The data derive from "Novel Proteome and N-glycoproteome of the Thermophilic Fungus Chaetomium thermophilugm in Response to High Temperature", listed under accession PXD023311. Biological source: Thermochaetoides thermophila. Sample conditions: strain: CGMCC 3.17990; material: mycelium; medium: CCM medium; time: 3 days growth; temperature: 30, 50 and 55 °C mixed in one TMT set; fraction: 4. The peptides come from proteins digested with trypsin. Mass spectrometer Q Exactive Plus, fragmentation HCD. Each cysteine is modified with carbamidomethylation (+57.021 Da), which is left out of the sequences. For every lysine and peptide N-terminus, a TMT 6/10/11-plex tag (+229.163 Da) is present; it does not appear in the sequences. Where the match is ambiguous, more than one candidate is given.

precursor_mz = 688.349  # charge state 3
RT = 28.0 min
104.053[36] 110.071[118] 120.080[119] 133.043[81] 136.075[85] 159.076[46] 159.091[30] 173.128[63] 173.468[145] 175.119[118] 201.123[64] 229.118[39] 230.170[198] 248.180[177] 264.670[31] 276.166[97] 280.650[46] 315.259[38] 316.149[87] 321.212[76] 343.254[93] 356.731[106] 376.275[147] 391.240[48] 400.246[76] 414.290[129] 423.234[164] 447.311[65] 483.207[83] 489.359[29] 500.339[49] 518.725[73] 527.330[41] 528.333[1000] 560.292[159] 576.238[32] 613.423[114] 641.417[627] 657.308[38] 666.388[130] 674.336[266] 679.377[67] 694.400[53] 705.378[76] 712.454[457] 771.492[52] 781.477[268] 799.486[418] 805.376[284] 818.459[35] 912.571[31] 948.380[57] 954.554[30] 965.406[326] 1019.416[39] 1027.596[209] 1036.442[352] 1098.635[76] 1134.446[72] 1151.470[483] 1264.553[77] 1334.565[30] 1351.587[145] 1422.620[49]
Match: LANIASLDACMNHFTR [99%]
Calculated monoisotopic mass: 2062.0291 Da; Share of listed intensity explained: 84%; Bonds covered: 15 of 15; Taxon: Chaetomium thermophilum; Order not fixed by the main ion series: none
Assignments: 175.12 y1 | 276.17 y2 | 423.23 y3 | 560.29 y4 | 280.65 y4^2 | 674.34 y5 | 805.38 y6 | 965.41 y7 | 483.21 y7^2 | 1036.44 y8 | 518.73 y8^2 | 1151.47 y9 | 576.24 y9^2 | 1264.55 y10 | 1351.59 y11 | 1422.62 y12 | 343.25 b1 | 414.29 b2 | 528.33 b3 | 641.42 b4 | 712.45 b5 | 799.49 b6 | 912.57 b7 | 1027.60 b8 | 1098.64 b9 | 657.31 y5-NH3 | 948.38 y7-NH3 | 1019.42 y8-NH3 | 1134.45 y9-NH3 | 1334.57 y11-NH3 | 781.48 b6-H2O | 315.26 a1 | 500.34 a3 | 613.42 a4 | 771.49 a6 | 159.08 internal-AS | 173.13 internal-SL-CO | 201.12 internal-SL | 229.12 internal-LD | 316.15 internal-SLD | 104.05 imm. M | 110.07 imm. H | 120.08 imm. F | 133.04 imm. C(cam) | 230.17 whole tag